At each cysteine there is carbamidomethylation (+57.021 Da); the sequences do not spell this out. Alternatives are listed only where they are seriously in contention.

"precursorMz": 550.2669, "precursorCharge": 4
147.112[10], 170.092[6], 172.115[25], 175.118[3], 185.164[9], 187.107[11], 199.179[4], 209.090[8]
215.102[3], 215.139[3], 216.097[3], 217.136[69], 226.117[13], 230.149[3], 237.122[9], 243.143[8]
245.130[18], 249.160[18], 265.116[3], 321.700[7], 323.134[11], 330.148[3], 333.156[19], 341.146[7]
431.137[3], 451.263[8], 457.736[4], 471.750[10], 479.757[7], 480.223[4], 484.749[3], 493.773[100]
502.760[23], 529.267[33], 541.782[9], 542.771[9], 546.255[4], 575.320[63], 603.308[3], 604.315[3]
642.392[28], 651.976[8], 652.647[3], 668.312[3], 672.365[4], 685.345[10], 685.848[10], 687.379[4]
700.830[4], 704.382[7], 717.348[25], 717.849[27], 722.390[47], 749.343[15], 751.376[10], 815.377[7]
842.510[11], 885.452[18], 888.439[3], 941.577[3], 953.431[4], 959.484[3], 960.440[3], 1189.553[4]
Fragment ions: 147.112 -> y1; 668.312 -> y5; 815.377 -> y6; 749.343 -> y12^2; 651.976 -> y16^3; 245.130 -> b2; 230.149 -> y2-CH4SO; 751.376 -> y6-CH4SO; 888.439 -> y7-CH4SO; 717.348 -> y12-CH4SO^2; 217.136 -> a2; 717.849 -> y12-CH4SO^2 M+1
Interpretation: MLVDNKPFTEAHFNLM(ox)M(ox)K
Estimated probability: 0.90
PTMs: oxidation on M16 and oxidation on M17
Molecular formula: C97H152N24O28S3
Mass error: +0.7 ppm
Matched intensity: 24%
Cleavages seen: 5 of 17
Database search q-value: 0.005
From protein: Uncharacterized protein (B9G79_15205, A0A1Z3NBF5)
Species: Bdellovibrio bacteriovorus
Observed mass: 2197.038 Da
Residues whose order the peaks leave open: M1-L2, V3-K6, P7-H12, N14-M17

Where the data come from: Conditions of this sample: organism: Bdellovibrio bacteriovorus; material: cells; extract: whole cell extract; method: Q Exactive, HCD, 120 min gradient. The peptides come from proteins digested with trypsin. Which fragmentation method? HCD.